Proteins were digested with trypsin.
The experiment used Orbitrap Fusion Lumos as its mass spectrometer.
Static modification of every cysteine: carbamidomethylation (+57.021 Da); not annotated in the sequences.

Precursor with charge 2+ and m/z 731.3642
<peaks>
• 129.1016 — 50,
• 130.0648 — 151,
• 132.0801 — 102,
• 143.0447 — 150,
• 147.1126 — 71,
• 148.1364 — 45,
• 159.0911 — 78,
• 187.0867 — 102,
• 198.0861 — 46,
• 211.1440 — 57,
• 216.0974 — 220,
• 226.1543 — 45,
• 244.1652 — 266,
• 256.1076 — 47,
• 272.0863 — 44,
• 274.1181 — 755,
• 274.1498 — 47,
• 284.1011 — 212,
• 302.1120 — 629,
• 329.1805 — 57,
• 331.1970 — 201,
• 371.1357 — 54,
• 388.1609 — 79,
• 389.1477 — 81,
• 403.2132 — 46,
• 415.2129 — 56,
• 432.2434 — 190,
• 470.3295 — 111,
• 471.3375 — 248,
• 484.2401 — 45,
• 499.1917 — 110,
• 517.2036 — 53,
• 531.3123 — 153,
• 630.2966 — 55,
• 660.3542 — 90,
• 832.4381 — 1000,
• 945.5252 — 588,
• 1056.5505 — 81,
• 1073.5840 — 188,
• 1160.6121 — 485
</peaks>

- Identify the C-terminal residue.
  Residue: lysine (K).

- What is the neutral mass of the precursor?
  (m/z − 1.00728) × 2 = 1460.714 Da.

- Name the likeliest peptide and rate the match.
  DWSQITAEVTSPK (confidence 99%)

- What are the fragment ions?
  129.1016: y1-H2O, 147.1126: y1, 159.0911: immonium W, 198.0861: internal SQ-H2O, 216.0974: internal SQ, 226.1543: y2-H2O, 244.1652: y2, 274.1181: a2, 284.1011: b2-H2O, 302.1120: b2, 329.1805: internal SQI, 331.1970: y3, 371.1357: b3-H2O, 389.1477: b3, 415.2129: y4-NH3, 432.2434: y4, 499.1917: b4-H2O, 517.2036: b4, 531.3123: y5, 660.3542: y6, 832.4381: y8, 945.5252: y9, 1056.5505: y10-NH3, 1073.5840: y10, 1160.6121: y11

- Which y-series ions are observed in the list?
  y1, y2, y3, y4, y5, y6, y8, y9, y10 and y11.

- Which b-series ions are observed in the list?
  b2, b3 and b4.

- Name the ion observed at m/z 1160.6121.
  m/z 1160.6121 is y11: the last 11 residues (SQITAEVTSPK), charge 1+.

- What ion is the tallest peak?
  Peak m/z 832.4381 -> y8: the last 8 residues (TAEVTSPK), charge 1+.